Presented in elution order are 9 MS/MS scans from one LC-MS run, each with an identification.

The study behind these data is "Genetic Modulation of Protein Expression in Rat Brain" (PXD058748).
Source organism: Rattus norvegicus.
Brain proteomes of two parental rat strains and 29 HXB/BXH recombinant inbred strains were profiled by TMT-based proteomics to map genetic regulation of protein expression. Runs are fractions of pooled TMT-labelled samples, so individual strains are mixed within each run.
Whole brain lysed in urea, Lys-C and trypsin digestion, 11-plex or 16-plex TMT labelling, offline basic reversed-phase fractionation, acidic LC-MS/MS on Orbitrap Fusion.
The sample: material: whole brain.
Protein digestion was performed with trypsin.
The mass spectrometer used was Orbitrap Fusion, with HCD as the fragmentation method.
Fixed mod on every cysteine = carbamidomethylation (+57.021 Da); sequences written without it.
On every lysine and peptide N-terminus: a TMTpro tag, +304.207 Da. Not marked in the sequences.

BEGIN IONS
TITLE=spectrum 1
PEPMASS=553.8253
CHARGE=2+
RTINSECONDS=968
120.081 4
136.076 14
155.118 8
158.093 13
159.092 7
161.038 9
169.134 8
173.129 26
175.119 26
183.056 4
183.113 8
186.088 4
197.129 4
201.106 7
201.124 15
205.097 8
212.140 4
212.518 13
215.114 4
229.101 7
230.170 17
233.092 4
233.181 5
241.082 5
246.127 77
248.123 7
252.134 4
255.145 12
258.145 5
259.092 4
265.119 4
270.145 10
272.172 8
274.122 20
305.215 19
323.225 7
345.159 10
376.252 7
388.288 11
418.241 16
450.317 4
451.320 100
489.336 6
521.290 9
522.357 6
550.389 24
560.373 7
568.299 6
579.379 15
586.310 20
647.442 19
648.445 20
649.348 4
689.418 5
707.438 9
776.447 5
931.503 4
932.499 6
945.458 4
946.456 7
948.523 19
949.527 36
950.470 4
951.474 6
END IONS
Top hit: ALAESVGR - 0.90
Monoisotopic mass: 1105.6416 Da
Precursor error: -5.0 ppm
Matched intensity: 14%
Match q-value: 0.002
Stretches of unproven order: V6-G7
Peak assignments: 175.119 -> y1, 418.241 -> y4, 376.252 -> b1, 489.336 -> b2, 560.373 -> b3, 689.418 -> b4, 776.447 -> b5, 158.093 -> y1-NH3, 215.114 -> y2-NH3, 305.215 -> cleaved tag

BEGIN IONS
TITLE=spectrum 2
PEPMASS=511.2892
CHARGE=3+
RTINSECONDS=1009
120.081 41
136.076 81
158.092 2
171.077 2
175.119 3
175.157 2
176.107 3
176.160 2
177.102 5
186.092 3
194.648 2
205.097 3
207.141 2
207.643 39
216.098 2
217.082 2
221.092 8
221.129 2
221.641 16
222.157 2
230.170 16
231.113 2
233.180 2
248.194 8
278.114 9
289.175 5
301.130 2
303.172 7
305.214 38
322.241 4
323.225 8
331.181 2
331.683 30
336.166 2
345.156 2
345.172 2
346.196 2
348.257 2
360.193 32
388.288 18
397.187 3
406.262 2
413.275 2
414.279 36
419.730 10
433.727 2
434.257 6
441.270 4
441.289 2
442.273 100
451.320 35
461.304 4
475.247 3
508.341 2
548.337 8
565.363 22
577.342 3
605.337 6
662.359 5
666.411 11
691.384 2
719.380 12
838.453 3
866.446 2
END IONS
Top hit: HYGGFTNK - 0.99
Monoisotopic mass: 1530.8440 Da
Precursor error: +1.1 ppm
Matched intensity: 75%
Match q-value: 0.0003
Protein's organism: Rattus norvegicus
Stretches of unproven order: none
Peak assignments: 451.320 -> y1, 565.363 -> y2, 666.411 -> y3, 442.273 -> b1, 221.641 -> b1++, 605.337 -> b2, 303.172 -> b2++, 662.359 -> b3, 331.683 -> b3++, 719.380 -> b4, 360.193 -> b4++, 866.446 -> b5, 433.727 -> b5++, 548.337 -> y2-NH3, 475.247 -> b6-H2O++, 414.279 -> a1, 577.342 -> a2, 691.384 -> a4, 838.453 -> a5, 177.102 -> internal GF-CO, 205.097 -> internal GF, 216.098 -> internal TN, 221.092 -> internal YG, 278.114 -> internal YGG, 120.081 -> immonium F, 136.076 -> immonium Y, 305.214 -> cleaved tag

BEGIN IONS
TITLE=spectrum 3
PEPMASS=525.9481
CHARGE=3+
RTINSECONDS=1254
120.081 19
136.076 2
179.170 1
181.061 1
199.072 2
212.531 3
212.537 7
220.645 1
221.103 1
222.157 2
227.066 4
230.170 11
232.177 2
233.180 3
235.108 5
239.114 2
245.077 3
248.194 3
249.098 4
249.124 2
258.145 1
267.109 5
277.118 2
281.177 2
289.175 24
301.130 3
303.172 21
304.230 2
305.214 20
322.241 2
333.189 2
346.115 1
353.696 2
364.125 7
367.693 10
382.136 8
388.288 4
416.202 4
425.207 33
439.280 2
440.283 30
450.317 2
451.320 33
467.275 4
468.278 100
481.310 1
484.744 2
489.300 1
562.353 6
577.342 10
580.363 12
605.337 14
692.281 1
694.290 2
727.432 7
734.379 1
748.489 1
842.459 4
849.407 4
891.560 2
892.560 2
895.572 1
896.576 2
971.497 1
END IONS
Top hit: YHEDFEK - 0.99
Monoisotopic mass: 1574.8226 Da
Precursor error: -0.1 ppm
Matched intensity: 77%
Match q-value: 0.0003
Stretches of unproven order: none
Peak assignments: 451.320 -> y1, 580.363 -> y2, 727.432 -> y3, 842.459 -> y4, 971.497 -> y5, 468.278 -> b1, 605.337 -> b2, 303.172 -> b2++, 734.379 -> b3, 367.693 -> b3++, 849.407 -> b4, 425.207 -> b4++, 562.353 -> y2-H2O, 416.202 -> b4-H2O++, 440.283 -> a1, 577.342 -> a2, 227.066 -> internal ED-H2O, 239.114 -> internal HE-CO, 245.077 -> internal ED, 249.098 -> internal HE-H2O, 249.124 -> internal FE-CO, 267.109 -> internal HE, 277.118 -> internal FE, 364.125 -> internal HED-H2O, 382.136 -> internal HED, 120.081 -> immonium F, 136.076 -> immonium Y, 305.214 -> cleaved tag

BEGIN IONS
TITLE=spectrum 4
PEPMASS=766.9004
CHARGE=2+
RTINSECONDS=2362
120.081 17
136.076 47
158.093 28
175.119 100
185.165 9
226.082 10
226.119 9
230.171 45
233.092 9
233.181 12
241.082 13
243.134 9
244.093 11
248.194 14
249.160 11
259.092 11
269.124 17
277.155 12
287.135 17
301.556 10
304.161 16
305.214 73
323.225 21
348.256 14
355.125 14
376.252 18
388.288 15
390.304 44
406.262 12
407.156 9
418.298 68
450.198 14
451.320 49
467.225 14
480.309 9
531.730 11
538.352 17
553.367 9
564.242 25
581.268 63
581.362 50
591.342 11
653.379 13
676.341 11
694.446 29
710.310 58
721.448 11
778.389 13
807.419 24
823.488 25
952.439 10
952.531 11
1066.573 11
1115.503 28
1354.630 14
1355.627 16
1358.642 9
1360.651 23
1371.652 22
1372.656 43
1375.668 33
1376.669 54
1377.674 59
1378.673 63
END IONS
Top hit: IYLEENYER - 0.99
Monoisotopic mass: 1531.7843 Da
Precursor error: +1.3 ppm
Matched intensity: 53%
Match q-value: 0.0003
Protein's organism: Rattus norvegicus
Stretches of unproven order: none
Peak assignments: 175.119 -> y1, 304.161 -> y2, 467.225 -> y3, 581.268 -> y4, 710.310 -> y5, 952.439 -> y7, 1115.503 -> y8, 418.298 -> b1, 581.362 -> b2, 694.446 -> b3, 823.488 -> b4, 952.531 -> b5, 1066.573 -> b6, 158.093 -> y1-NH3, 287.135 -> y2-NH3, 450.198 -> y3-NH3, 564.242 -> y4-NH3, 390.304 -> a1, 553.367 -> a2, 226.082 -> internal EN-H2O, 241.082 -> internal EE-H2O, 243.134 -> internal LE, 244.093 -> internal EN, 249.160 -> internal YL-CO, 259.092 -> internal EE, 277.155 -> internal YL, 407.156 -> internal ENY, 136.076 -> immonium Y, 305.214 -> cleaved tag

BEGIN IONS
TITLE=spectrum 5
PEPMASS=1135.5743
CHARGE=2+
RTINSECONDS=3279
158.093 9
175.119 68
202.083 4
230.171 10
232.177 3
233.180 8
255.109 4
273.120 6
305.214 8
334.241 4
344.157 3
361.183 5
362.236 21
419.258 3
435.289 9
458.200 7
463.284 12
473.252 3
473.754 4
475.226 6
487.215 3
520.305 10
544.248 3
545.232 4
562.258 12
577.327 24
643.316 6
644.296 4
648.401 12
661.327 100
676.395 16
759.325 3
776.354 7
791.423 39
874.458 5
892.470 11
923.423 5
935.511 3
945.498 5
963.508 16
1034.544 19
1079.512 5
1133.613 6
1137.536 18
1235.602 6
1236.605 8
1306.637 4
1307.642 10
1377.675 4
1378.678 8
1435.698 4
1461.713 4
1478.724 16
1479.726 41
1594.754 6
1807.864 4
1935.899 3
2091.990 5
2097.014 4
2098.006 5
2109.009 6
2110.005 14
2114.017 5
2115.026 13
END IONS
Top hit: GTGGVDTAAVGGVFDVSNADR at M+1 - 0.90
Monoisotopic mass: 2268.1307 Da
Matched intensity: 82%
Stretches of unproven order: G12-V13, A19-D20
Peak assignments: 175.119 -> y1, 361.183 -> y3, 475.226 -> y4, 562.258 -> y5, 661.327 -> y6, 776.354 -> y7, 923.423 -> y8, 1079.512 -> y10, 1235.602 -> y12, 1306.637 -> y13, 1377.675 -> y14, 1478.724 -> y15, 362.236 -> b1, 463.284 -> b2, 520.305 -> b3, 577.327 -> b4, 676.395 -> b5, 791.423 -> b6, 892.470 -> b7, 963.508 -> b8, 1034.544 -> b9, 1133.613 -> b10, 158.093 -> y1-NH3, 273.120 -> y2-NH3, 344.157 -> y3-NH3, 458.200 -> y4-NH3, 544.248 -> y5-H2O, 545.232 -> y5-NH3, 643.316 -> y6-H2O, 644.296 -> y6-NH3, 759.325 -> y7-NH3, 874.458 -> b7-H2O, 945.498 -> b8-H2O, 334.241 -> a1, 435.289 -> a2, 648.401 -> a5, 935.511 -> a8, 202.083 -> internal SN, 305.214 -> cleaved tag, 1236.605 -> y12 M+1, 1307.642 -> y13 M+1, 1378.678 -> y14 M+1, 1479.726 -> y15 M+1

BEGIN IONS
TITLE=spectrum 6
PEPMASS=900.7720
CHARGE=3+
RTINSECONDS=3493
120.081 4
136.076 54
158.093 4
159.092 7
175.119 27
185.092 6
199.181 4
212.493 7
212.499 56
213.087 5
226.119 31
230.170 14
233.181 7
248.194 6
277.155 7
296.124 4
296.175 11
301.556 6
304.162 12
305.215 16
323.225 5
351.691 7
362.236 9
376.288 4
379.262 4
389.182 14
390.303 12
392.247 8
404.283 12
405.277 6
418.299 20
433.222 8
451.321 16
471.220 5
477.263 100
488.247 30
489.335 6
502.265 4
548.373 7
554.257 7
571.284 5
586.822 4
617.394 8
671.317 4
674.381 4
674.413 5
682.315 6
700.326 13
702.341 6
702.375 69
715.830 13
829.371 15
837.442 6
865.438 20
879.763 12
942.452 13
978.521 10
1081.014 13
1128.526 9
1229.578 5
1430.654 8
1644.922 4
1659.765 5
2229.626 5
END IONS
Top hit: GDPQYLLDSNTWIEEM[Oxidation]PSER - 0.90
Monoisotopic mass: 2699.2710 Da
Precursor error: +8.6 ppm
Matched intensity: 61%
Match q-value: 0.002
Stretches of unproven order: P3-Q4, L7-M16, P17-S18
Peak assignments: 175.119 -> y1, 304.162 -> y2, 488.247 -> y4, 362.236 -> b1, 477.263 -> b2, 702.375 -> b4, 865.438 -> b5, 978.521 -> b6, 158.093 -> y1-NH3, 471.220 -> y4-NH3, 571.284 -> y5-CH4SO, 700.326 -> y6-CH4SO, 829.371 -> y7-CH4SO, 942.452 -> y8-CH4SO, 1128.526 -> y9-CH4SO, 1229.578 -> y10-CH4SO, 1430.654 -> y12-CH4SO, 674.381 -> a4, 837.442 -> a5, 185.092 -> internal PS, 213.087 -> internal DP, 226.119 -> internal PQ, 277.155 -> internal YL, 389.182 -> internal PQY, 502.265 -> internal PQYL, 136.076 -> immonium Y, 159.092 -> immonium W, 305.215 -> cleaved tag

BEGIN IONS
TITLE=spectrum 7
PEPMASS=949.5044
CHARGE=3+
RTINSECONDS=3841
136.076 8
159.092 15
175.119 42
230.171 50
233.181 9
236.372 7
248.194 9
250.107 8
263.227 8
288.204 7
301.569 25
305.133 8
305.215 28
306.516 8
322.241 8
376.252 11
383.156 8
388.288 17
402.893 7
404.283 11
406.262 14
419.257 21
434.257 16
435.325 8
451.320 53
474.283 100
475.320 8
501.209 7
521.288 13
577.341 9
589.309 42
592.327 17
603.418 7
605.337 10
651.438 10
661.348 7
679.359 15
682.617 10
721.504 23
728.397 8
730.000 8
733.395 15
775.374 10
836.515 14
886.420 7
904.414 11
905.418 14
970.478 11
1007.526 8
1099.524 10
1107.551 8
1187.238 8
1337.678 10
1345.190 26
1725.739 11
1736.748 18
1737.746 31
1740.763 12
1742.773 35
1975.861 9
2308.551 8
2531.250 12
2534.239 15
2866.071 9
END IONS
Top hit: ESASYQEALARLEEEGQSLK - 0.90
Monoisotopic mass: 2845.4955 Da
Precursor error: -1.4 ppm
Matched intensity: 31%
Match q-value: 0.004
Protein's organism: Rattus norvegicus
Stretches of unproven order: Y5-Q6, A8-E15, G16-Q17, S18-L19
Peak assignments: 451.320 -> y1, 651.438 -> y3, 836.515 -> y5, 434.257 -> b1, 521.288 -> b2, 592.327 -> b3, 679.359 -> b4, 970.478 -> b6, 1099.524 -> b7, 474.283 -> y6-H2O++, 661.348 -> b4-H2O, 406.262 -> a1, 136.076 -> immonium Y, 305.215 -> cleaved tag

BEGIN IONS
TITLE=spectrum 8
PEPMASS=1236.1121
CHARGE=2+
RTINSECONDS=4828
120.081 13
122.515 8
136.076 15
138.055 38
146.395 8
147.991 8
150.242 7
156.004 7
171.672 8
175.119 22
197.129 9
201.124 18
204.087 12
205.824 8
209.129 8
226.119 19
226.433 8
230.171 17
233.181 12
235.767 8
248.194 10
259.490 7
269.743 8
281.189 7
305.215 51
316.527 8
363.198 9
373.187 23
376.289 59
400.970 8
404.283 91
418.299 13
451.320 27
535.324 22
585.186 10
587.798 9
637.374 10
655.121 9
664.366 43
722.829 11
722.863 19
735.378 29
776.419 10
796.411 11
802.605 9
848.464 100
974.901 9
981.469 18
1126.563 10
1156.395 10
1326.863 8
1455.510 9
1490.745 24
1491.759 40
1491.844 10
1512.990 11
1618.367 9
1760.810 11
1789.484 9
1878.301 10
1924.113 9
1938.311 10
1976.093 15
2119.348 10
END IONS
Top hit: VMEMADGIEVEDLPQFTSR - 0.90
Monoisotopic mass: 2470.2045 Da
Precursor error: +2.1 ppm
Matched intensity: 49%
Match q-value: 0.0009
Protein's organism: Rattus norvegicus
Stretches of unproven order: M4-D6, G7-D12, P14-F16, T17-S18
Peak assignments: 175.119 -> y1, 363.198 -> y3, 735.378 -> y6, 848.464 -> y7, 1490.745 -> y13, 404.283 -> b1, 535.324 -> b2, 664.366 -> b3, 981.469 -> b6, 376.289 -> a1, 373.187 -> internal PQF, 120.081 -> immonium F, 305.215 -> cleaved tag, 1491.759 -> y13 M+1

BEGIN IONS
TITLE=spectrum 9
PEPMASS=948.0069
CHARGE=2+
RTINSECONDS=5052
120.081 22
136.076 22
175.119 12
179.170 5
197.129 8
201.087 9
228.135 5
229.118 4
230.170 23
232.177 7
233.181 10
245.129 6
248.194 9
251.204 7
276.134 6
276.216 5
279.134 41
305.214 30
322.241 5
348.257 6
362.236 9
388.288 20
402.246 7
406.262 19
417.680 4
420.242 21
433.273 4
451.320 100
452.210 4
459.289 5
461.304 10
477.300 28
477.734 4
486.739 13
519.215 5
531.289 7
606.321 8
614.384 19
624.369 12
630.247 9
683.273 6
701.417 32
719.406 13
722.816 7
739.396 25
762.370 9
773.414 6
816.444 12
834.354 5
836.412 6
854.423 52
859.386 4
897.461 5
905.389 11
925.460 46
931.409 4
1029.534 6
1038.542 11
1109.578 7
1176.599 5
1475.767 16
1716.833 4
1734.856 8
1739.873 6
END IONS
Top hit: DWLFQQIEENLR - 0.90
Monoisotopic mass: 1893.9910 Da
Precursor error: +4.4 ppm
Matched intensity: 18%
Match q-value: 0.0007
Protein's organism: Rattus norvegicus
Stretches of unproven order: I7-E8, N10-L11
Peak assignments: 175.119 -> y1, 402.246 -> y3, 531.289 -> y4, 773.414 -> y6, 1029.534 -> y8, 1176.599 -> y9, 1475.767 -> y11, 420.242 -> b1, 606.321 -> b2, 719.406 -> b3, 120.081 -> immonium F, 305.214 -> cleaved tag